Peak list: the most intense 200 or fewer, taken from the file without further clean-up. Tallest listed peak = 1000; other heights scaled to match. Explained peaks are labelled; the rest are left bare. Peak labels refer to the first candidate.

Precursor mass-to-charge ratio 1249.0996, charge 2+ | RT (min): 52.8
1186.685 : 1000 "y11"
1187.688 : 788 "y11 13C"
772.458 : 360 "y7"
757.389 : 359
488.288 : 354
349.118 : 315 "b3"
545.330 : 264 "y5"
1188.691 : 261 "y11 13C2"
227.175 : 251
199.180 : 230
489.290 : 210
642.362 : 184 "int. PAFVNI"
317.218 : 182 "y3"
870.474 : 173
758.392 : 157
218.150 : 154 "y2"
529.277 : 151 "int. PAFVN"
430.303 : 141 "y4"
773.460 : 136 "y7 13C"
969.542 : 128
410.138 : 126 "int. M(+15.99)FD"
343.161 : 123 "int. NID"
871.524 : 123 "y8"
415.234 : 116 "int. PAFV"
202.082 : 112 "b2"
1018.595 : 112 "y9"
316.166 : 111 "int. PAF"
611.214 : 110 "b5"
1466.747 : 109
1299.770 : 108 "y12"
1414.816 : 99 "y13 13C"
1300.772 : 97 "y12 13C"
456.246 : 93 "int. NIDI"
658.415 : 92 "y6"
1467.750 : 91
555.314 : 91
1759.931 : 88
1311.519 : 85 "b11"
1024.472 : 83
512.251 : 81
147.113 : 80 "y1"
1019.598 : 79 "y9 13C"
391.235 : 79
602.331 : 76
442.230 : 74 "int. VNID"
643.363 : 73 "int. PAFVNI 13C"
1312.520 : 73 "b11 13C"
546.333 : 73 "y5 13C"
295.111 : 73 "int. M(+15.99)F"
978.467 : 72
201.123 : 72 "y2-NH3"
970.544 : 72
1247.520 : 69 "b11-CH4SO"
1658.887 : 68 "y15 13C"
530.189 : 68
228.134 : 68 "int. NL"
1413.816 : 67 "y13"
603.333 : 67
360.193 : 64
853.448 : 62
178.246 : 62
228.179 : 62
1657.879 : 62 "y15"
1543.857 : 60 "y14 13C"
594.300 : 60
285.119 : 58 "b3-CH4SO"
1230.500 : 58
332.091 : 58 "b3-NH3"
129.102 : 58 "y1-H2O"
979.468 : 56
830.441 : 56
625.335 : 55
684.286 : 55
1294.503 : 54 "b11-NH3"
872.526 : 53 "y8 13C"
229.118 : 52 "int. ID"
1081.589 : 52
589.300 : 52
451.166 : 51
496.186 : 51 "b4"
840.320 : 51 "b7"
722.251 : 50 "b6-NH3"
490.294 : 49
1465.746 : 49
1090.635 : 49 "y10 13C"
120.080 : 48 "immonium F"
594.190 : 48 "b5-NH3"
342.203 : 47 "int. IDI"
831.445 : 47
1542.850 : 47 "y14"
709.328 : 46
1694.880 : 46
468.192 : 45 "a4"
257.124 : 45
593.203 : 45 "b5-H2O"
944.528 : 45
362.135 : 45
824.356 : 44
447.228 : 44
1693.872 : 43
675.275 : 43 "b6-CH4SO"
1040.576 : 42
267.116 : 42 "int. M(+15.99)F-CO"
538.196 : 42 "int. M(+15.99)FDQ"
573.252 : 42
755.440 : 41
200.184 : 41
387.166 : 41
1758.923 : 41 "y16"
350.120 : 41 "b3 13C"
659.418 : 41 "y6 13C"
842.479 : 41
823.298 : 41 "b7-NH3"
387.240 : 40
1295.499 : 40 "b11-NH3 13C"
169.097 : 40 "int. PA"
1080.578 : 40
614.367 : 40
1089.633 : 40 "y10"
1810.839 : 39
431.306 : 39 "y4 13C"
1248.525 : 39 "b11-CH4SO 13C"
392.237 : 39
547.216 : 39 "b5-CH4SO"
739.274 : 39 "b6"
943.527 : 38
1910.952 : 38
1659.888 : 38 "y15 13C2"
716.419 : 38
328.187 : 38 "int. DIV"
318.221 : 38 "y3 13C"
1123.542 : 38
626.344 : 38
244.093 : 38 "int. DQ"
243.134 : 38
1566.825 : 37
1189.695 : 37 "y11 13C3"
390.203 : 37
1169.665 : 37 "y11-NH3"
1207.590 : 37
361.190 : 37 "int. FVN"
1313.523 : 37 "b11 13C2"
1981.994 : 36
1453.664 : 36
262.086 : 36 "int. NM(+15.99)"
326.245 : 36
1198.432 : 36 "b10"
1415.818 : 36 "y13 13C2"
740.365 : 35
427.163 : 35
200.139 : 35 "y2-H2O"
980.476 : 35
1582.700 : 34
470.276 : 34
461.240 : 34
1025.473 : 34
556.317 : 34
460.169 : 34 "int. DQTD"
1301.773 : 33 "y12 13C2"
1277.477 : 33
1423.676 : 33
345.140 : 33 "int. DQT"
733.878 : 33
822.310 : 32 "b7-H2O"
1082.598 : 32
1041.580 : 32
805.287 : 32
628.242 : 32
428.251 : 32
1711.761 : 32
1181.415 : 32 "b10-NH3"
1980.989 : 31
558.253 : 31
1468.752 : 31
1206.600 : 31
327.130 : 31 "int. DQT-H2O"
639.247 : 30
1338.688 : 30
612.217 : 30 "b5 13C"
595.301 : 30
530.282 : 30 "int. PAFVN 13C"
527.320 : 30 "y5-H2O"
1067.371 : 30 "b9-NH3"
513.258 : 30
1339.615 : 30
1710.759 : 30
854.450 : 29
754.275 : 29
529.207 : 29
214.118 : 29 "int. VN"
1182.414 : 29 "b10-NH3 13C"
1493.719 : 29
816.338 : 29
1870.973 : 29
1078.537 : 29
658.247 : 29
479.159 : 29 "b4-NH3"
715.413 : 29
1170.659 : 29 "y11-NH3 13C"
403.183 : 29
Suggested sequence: SNM(+15.99)FDQTDENLPAFVNIDIVAK, probability 99%
Mods: oxidation on M3 | Mass error: +0.2 ppm | Explained intensity: 59% | Backbone bonds with an ion: 20 of 21 | Neutral mass: 2496.185 Da

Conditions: Material from Prevotella intermedia ATCC 25611 = DSM 20706 was analysed. Conditions of this sample: strain: ATCC 25611. Protease used: trypsin. Recorded on Orbitrap Fusion Lumos.